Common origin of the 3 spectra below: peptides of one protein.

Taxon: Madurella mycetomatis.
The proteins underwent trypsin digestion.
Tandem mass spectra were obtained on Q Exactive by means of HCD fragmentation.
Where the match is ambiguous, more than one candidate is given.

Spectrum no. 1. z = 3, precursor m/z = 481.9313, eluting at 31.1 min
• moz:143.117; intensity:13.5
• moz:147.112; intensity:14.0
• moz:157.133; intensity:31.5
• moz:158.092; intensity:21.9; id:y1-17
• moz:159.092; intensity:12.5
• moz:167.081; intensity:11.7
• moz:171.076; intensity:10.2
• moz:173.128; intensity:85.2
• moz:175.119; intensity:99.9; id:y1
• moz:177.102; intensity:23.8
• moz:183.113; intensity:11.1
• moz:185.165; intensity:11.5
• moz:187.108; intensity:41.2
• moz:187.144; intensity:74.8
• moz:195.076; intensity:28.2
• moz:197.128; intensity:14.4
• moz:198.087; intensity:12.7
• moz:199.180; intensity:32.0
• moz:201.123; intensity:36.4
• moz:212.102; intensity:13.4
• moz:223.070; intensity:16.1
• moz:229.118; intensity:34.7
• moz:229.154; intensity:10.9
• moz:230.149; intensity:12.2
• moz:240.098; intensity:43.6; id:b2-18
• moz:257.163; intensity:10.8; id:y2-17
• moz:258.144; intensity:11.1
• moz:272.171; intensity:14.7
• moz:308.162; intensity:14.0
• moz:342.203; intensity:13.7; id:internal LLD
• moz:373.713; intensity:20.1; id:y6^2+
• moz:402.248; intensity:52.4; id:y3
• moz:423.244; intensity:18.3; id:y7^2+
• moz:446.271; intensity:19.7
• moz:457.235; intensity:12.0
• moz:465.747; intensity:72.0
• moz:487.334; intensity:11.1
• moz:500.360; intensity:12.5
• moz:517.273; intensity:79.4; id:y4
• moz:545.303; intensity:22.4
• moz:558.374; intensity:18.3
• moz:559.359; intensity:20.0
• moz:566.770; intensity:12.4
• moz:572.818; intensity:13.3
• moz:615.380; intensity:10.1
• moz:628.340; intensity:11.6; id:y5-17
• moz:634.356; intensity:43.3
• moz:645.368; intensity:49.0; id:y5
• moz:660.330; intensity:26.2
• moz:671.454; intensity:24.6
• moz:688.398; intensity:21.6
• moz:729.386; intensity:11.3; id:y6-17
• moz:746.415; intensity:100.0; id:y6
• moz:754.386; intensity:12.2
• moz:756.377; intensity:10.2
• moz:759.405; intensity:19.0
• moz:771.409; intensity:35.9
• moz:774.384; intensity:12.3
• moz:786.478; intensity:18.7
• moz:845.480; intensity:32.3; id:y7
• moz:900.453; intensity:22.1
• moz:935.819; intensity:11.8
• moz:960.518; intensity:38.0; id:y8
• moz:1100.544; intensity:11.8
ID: EQLLDVTKDQVR
Estimated confidence: high, 99%

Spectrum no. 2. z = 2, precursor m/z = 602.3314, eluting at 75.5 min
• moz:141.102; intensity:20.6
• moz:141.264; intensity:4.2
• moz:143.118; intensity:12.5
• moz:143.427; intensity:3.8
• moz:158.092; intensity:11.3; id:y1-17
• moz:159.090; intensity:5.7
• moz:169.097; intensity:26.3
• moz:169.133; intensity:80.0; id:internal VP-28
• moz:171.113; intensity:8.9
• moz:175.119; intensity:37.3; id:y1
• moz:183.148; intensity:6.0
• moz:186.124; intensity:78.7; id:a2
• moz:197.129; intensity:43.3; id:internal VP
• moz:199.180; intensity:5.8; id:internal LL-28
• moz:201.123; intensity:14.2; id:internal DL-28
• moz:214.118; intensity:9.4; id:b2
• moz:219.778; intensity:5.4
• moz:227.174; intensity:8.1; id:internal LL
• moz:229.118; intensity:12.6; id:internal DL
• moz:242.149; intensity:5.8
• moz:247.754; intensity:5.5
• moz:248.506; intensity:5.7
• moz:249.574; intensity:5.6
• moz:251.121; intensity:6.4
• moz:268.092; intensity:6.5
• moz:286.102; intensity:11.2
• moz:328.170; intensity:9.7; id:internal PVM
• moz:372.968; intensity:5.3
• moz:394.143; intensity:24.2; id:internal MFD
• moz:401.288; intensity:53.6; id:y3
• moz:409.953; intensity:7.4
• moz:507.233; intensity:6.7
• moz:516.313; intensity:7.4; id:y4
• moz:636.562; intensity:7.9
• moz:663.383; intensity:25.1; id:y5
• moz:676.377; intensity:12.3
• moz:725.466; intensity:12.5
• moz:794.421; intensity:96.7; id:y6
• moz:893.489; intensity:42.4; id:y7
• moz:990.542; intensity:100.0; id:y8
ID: NVPVMFDLLR
Estimated confidence: high, 99%

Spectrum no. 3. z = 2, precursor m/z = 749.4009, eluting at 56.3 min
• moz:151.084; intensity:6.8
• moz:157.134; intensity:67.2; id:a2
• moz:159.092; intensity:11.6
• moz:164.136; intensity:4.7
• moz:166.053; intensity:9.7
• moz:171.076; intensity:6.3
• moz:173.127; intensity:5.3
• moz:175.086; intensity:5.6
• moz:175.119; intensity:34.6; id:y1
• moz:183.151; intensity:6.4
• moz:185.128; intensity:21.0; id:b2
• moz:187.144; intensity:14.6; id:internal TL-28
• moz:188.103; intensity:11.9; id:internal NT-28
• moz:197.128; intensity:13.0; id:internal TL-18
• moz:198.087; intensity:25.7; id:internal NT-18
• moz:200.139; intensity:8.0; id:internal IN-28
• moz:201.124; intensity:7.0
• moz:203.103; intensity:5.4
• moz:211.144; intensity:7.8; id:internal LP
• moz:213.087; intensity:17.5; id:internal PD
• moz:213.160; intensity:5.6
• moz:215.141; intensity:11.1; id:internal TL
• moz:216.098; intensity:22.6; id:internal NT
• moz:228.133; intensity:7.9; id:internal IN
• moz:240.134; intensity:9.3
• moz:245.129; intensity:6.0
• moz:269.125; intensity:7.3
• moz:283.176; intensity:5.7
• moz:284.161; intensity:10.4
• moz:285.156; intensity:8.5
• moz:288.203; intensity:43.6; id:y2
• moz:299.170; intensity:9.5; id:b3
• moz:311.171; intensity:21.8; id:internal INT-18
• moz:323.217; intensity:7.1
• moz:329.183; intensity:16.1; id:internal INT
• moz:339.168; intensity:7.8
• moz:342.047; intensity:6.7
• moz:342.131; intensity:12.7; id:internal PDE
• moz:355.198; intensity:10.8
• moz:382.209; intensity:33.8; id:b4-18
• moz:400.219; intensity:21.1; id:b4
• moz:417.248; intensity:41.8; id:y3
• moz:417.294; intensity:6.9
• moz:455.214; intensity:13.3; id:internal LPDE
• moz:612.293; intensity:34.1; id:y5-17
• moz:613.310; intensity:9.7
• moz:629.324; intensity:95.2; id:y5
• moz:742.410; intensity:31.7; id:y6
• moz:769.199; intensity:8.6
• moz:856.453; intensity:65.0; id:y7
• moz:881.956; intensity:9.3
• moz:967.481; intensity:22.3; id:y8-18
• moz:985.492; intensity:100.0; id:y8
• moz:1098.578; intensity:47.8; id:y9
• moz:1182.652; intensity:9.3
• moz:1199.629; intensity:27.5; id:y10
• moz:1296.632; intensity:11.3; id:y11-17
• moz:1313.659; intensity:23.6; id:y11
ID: AINTLENLPDELR
Estimated confidence: high, 99%

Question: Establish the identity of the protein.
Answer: Presequence protease, mitochondrial (MMYC01_205853, A0A175W4L1).

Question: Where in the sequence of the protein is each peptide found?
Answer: AINTLENLPDELR (590-602), NVPVMFDLLR (666-675), EQLLDVTKDQVR (956-967).

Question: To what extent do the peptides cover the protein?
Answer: The protein has 1010 residues and they cover 35 of them (3%).